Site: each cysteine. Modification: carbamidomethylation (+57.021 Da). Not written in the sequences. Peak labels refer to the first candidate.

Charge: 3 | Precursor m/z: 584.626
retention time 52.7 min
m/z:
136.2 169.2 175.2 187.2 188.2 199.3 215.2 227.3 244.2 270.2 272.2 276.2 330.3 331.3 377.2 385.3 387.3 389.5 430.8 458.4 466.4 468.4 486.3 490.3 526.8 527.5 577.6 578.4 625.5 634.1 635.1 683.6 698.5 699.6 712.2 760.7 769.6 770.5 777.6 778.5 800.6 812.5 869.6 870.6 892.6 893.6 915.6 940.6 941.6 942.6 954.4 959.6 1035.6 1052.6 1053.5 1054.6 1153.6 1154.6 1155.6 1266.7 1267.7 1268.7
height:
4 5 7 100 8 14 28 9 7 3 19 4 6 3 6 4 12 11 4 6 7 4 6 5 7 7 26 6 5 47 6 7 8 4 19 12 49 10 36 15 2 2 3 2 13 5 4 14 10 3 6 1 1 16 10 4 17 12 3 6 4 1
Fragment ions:
175.2  y1
466.4  y3
777.6  y6
389.5  y6(2+)
892.6  y7
1052.6  y8
526.8  y8(2+)
1153.6  y9
577.6  y9(2+)
1266.7  y10
634.1  y10(2+)
683.6  y11(2+)
712.2  y12(2+)
769.6  y13(2+)
215.2  b2
330.3  b3
387.3  b4
486.3  b5
430.8  b8(2+)
468.4  b5-H2O
187.2  a2
760.7  y13-H2O(2+) or y6-NH3
136.2  imm(Y)
778.5  y6 13C
893.6  y7 13C
1053.5  y8 13C
1154.6  y9 13C
1267.7  y10 13C
Rank 1: DVDGVLTCDPTIYKR, very high
Modified residues: only the fixed ones; Chemical formula: C75H122N20O26S; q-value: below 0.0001; From protein: Aspartokinase 1, chloroplastic (AK1, Q9LYU8)

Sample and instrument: Material from Arabidopsis thaliana was analysed. Sample details: material: seedlings; time: 10 days old. Proteins were digested with trypsin. Instrument = Orbitrap Fusion. Expect fragment mass errors of up to 0.5 m/z.